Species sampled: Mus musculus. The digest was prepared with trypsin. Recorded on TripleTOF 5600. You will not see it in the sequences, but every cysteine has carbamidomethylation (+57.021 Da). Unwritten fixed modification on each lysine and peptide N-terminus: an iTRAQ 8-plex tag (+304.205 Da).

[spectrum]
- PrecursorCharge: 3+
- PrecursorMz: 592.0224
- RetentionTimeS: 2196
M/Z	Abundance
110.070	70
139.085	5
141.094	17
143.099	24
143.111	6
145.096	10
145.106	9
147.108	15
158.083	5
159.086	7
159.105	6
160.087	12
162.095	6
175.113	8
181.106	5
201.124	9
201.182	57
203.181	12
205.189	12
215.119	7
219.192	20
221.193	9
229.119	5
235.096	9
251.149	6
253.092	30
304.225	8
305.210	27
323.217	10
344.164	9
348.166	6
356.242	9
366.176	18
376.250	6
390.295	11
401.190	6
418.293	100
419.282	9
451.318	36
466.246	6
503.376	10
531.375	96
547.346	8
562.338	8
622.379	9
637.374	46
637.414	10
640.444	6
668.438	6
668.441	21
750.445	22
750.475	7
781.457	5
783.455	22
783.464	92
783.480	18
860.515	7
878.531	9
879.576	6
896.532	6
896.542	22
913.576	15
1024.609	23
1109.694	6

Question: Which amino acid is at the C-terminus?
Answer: Lysine (K)

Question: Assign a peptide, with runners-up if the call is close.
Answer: {"LLHDLQIGEK": "very high, 99%"}

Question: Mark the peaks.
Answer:
418.293	b1
531.375	b2
783.464	b4
110.070	imm H
637.374	y3
451.318	y1
253.092	internal-HD
305.210	tag ion
1024.609	b6
896.542	b5
668.441	b3
366.176	internal-LHD
390.295	a1
503.376	a2
201.124	internal-DL-CO
878.531	y5
860.515	y5-H2O
750.475	y4
251.149	internal-LH
640.444	a3
229.119	internal-DL

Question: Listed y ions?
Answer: y1, y3, y4 and y5.

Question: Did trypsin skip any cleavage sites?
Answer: None present.

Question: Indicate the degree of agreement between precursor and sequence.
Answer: Computed m/z 592.0276, giving -8.8 ppm error.